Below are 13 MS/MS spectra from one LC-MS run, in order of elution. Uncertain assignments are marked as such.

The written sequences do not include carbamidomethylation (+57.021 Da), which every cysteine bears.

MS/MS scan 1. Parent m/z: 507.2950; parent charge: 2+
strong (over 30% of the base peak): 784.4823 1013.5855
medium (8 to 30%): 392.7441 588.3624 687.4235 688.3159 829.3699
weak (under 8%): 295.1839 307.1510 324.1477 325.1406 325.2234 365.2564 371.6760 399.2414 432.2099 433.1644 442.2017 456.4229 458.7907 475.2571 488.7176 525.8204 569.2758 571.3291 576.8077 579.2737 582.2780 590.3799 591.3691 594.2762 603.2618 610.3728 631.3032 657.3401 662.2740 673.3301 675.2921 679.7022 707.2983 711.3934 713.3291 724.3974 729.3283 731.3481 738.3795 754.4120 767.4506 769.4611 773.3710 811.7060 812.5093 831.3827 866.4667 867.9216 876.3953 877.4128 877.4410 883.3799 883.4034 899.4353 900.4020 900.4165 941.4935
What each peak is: [(588.3624, "y4"), (687.4235, "y5"), (784.4823, "y6"), (392.7441, "y6^2"), (571.3291, "y4-NH3"), (767.4506, "y6-NH3"), (1013.5855, "p"), (325.2234, "internal PVK"), (610.3728, "internal PVKWV")]
Top hit: TQPVKWVR - 75%; else something unlisted - 25%

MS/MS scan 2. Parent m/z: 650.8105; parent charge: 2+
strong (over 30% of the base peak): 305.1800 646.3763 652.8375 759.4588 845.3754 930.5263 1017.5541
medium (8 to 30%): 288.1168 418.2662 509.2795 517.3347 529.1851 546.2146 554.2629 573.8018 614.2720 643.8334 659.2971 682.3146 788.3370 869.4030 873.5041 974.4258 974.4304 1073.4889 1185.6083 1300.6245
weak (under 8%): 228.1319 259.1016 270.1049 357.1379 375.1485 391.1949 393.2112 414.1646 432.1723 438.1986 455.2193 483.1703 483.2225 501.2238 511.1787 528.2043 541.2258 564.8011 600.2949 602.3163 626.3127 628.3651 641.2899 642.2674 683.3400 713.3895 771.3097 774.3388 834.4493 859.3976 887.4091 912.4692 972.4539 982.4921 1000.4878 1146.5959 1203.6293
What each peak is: [(391.1949, "y3"), (554.2629, "y4"), (682.3146, "y5"), (845.3754, "y6"), (974.4258, "y7"), (1073.4889, "y8"), (228.1319, "b2")]
Top hit: INVEYQYSER - 90%

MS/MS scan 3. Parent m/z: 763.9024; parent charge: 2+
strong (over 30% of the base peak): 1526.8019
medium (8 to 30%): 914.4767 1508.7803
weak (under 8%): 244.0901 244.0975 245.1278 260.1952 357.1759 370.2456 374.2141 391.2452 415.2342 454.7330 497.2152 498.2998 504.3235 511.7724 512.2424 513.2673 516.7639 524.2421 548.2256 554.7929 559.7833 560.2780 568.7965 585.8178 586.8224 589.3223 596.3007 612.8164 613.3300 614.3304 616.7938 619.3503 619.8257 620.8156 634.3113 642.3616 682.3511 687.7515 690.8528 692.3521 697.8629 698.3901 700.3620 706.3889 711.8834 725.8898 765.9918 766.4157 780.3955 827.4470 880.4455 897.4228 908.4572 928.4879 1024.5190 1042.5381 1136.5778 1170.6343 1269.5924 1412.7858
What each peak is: [(260.1952, "y2"), (504.3235, "y4"), (619.3503, "y5"), (827.4470, "y7"), (914.4767, "y8"), (1042.5381, "y9"), (1170.6343, "y10"), (585.8178, "y10^2"), (642.3616, "y11^2"), (706.3889, "y12^2"), (244.0901, "b2"), (357.1759, "b3"), (613.3300, "b5"), (700.3620, "b6"), (908.4572, "b8"), (454.7330, "b8^2"), (512.2424, "b9^2"), (1136.5778, "b10"), (568.7965, "b10^2"), (634.3113, "b11^2"), (690.8528, "b12^2"), (374.2141, "y3-NH3"), (1024.5190, "y9-H2O"), (513.2673, "y9-NH3^2"), (596.3007, "b5-NH3"), (682.3511, "b6-H2O"), (559.7833, "b10-H2O^2"), (560.2780, "b10-NH3^2"), (1526.8019, "p"), (370.2456, "internal QLK"), (497.2152, "internal HDLM"), (498.2998, "internal QLKQ")]
Top hit: DQLKQSAHDLMIK - 99%

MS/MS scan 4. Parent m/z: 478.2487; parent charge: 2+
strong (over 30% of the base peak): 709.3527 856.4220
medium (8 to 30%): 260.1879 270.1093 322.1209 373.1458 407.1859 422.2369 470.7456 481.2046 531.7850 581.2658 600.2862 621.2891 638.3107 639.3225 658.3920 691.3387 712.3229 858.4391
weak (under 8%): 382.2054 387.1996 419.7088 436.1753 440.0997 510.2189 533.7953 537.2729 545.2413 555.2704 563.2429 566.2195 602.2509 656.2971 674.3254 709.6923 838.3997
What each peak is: [(422.2369, "y3"), (537.2729, "y4"), (638.3107, "y5"), (709.3527, "y6"), (856.4220, "y7"), (621.2891, "y5-NH3"), (691.3387, "y6-H2O"), (838.3997, "y7-H2O"), (419.7088, "y7-H2O^2")]
Top hit: VFATDFQK - 99%

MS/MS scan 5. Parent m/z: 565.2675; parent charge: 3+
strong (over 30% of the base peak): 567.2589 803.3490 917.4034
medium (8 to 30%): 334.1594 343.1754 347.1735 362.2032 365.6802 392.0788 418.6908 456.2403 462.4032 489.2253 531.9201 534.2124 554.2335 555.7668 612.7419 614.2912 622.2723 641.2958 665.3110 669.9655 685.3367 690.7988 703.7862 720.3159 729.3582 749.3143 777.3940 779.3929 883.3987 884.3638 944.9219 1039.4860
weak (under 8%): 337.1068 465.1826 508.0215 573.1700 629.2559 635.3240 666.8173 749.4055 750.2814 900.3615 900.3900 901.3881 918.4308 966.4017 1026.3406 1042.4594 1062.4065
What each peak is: [(362.2032, "y3"), (803.3490, "y6"), (917.4034, "y7"), (347.1735, "b3"), (567.2589, "b5"), (777.3940, "b7"), (665.3110, "y11-H2O^2")]
Top hit: KSMGYPLNYYDNTK - 90%

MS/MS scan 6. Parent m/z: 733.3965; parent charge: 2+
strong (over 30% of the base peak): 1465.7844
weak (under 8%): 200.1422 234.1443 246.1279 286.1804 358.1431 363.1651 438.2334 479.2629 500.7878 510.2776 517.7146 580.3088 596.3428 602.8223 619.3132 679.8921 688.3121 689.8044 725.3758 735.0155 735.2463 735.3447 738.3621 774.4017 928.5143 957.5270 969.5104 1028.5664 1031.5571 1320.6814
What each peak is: [(234.1443, "y2"), (438.2334, "y4"), (580.3088, "y6"), (957.5270, "b9"), (479.2629, "b9^2"), (1028.5664, "b10"), (1031.5571, "y11-H2O"), (1465.7844, "p")]
Top hit: RM[Oxidation]IPSTAIAAGFSK - 55%; else RMIPSTSIAAGFSK - 15%; else something unlisted - 30%

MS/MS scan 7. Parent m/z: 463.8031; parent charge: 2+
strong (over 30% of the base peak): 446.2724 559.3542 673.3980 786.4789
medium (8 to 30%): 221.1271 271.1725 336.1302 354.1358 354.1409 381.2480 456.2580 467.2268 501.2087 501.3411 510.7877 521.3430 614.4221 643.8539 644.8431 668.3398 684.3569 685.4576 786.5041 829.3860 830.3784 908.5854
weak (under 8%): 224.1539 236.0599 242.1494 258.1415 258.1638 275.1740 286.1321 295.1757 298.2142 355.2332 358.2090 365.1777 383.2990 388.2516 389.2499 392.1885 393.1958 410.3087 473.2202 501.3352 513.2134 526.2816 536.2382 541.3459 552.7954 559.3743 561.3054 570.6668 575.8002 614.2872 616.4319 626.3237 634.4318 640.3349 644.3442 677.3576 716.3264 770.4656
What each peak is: [(275.1740, "y2"), (388.2516, "y3"), (501.3411, "y4"), (614.4221, "y5"), (685.4576, "y6"), (242.1494, "b2"), (258.1415, "y2-NH3"), (295.1757, "b3-H2O"), (521.3430, "b5-H2O"), (634.4318, "b6-H2O")]
Top hit: QLALLIQK - 99%
Likely also present: TFTDHINIASIR (3+), giving y4 446.2724, y5 559.3542, y6 673.3980, y7 786.4789, b7 829.3860

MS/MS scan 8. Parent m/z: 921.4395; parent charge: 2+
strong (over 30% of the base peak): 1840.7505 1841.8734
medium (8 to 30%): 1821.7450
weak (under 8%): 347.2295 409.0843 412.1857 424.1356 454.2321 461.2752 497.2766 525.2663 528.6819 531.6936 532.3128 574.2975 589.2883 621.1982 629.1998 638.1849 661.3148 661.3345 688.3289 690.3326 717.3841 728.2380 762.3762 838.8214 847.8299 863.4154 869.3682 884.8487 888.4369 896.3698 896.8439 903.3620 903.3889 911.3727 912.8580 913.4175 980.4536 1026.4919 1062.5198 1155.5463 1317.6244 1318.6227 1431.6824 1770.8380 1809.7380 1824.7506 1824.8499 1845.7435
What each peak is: [(574.2975, "y5"), (661.3345, "y6"), (762.3762, "y7"), (863.4154, "y8"), (1026.4919, "y9"), (1317.6244, "y11"), (1770.8380, "y15"), (412.1857, "b4"), (525.2663, "b5"), (688.3289, "b6"), (1841.8734, "p")]
Top hit: APNEIYQYTTSSWGPK - 90%

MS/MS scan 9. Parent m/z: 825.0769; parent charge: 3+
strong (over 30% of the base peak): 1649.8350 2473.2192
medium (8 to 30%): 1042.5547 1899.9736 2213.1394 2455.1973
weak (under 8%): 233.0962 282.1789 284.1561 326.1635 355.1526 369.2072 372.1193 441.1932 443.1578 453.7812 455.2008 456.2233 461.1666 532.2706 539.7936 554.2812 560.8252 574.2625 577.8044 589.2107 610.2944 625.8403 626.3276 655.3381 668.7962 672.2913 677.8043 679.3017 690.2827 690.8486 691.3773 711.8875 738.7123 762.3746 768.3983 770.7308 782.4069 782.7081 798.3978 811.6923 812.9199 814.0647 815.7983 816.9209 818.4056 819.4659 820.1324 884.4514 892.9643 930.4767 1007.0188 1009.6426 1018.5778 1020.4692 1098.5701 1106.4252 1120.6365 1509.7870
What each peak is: [(1018.5778, "y9"), (892.9643, "y15^2"), (1899.9736, "y16"), (1007.0188, "y17^2"), (1042.5547, "y18^2"), (2213.1394, "y19"), (461.1666, "b4"), (574.2625, "b5"), (677.8043, "b11^2"), (1509.7870, "y13-H2O"), (884.4514, "y15-NH3^2"), (1098.5701, "y19-NH3^2"), (372.1193, "b3-H2O"), (443.1578, "b4-H2O"), (668.7962, "b11-H2O^2"), (1020.4692, "b18-H2O^2"), (233.0962, "a2"), (2473.2192, "p")]
Top hit: EMEAIDKEFNFTNGGNFIIKR - 90%

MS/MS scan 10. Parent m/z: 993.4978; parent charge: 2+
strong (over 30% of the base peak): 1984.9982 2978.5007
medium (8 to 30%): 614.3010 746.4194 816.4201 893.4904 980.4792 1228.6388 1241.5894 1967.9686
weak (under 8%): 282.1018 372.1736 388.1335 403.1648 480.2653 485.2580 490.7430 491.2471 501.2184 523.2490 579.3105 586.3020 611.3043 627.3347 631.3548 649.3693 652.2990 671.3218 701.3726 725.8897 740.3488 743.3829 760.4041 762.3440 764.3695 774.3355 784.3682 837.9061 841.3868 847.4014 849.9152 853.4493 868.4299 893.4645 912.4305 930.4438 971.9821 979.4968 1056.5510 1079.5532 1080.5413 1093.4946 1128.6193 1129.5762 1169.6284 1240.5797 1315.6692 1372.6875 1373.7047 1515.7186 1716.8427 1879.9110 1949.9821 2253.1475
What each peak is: [(649.3693, "y6"), (746.4194, "y7"), (893.4904, "y8"), (1056.5510, "y9"), (1228.6388, "y11"), (1315.6692, "y12"), (1372.6875, "y13"), (743.3829, "y14^2"), (372.1736, "b3"), (501.2184, "b4"), (614.3010, "b5"), (671.3218, "b6"), (930.4438, "b9"), (1093.4946, "b10"), (1240.5797, "b11"), (740.3488, "b7-H2O"), (841.3868, "b8-H2O"), (912.4305, "b9-H2O"), (388.1335, "internal EEE"), (1241.5894, "b11 isotope")]
Top hit: IEEELGSTAYFPGLNAFK - 99%

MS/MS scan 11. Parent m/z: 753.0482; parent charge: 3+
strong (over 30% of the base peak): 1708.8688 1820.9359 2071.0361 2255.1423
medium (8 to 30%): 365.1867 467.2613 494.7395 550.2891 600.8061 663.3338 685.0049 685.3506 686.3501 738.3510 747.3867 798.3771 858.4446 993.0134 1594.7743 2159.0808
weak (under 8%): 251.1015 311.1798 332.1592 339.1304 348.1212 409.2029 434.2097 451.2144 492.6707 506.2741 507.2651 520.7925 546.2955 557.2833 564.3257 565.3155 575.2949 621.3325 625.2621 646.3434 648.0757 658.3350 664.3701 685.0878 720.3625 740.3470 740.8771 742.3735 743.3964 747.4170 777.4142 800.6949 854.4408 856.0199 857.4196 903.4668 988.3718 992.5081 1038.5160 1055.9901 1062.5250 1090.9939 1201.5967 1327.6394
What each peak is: [(365.1867, "y3"), (625.2621, "y5"), (738.3510, "y6"), (740.8771, "y12^2"), (1594.7743, "y13"), (854.4408, "y14^2"), (1820.9359, "y15"), (992.5081, "y16^2"), (2071.0361, "y17"), (550.2891, "b5"), (777.4142, "b7"), (467.2613, "b8^2"), (747.3867, "p-NH3^3")]
Top hit: VSSYILNRPFDQVIEMMSK - 99%

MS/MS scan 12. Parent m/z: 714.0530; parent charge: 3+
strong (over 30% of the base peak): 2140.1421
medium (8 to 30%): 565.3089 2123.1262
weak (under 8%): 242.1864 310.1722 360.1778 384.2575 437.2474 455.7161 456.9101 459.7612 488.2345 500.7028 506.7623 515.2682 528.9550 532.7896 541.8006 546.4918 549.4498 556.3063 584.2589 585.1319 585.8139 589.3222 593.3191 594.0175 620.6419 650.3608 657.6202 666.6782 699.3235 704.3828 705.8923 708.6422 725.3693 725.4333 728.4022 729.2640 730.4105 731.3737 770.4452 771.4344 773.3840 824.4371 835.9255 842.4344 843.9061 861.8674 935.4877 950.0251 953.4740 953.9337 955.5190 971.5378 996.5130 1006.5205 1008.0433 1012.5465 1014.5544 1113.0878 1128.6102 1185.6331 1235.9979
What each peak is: [(310.1722, "y2"), (728.4022, "y6"), (842.4344, "y7"), (955.5190, "y8"), (1012.5465, "y9"), (556.3063, "y10^2"), (935.4877, "y16^2"), (1006.5205, "y18^2"), (384.2575, "b4"), (770.4452, "b7"), (515.2682, "b9^2"), (1128.6102, "b10"), (1185.6331, "b11"), (593.3191, "b11^2"), (506.7623, "b9-NH3^2"), (2140.1421, "p")]
Top hit: KAALKEEMQVGINAYALYK - 50%; else KAALKEEMQVGLNAYALYK - 50%

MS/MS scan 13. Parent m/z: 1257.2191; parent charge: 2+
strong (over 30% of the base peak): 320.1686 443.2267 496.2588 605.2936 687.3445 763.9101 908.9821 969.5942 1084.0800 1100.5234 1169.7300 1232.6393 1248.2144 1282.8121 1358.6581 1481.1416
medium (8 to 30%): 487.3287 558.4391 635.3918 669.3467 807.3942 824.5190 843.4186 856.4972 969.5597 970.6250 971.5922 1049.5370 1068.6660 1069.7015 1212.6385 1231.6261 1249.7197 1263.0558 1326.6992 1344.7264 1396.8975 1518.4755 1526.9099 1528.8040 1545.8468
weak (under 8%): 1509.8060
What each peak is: [(856.4972, "y8"), (969.5942, "y9"), (1068.6660, "y10"), (1169.7300, "y11"), (1282.8121, "y12"), (443.2267, "b5"), (843.4186, "b9"), (1231.6261, "b13"), (1344.7264, "b14"), (1100.5234, "b12-H2O"), (1326.6992, "b14-H2O"), (1248.2144, "p-H2O^2")]
Top hit: NGTIGLESAFGALLTVLPVETIVAK - 90%

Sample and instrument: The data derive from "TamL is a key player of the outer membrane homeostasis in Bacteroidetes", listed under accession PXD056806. This one is from Flavobacterium johnsoniae. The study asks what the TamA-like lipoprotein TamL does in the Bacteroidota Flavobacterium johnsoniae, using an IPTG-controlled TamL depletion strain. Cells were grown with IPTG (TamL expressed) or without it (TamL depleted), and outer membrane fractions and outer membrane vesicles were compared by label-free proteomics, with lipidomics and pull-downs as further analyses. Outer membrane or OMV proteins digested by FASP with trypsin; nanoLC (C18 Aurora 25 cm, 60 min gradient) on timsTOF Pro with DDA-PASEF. Recorded for this sample: medium: CYE medium. Protein cleavage by trypsin. The data come from timsTOF Pro.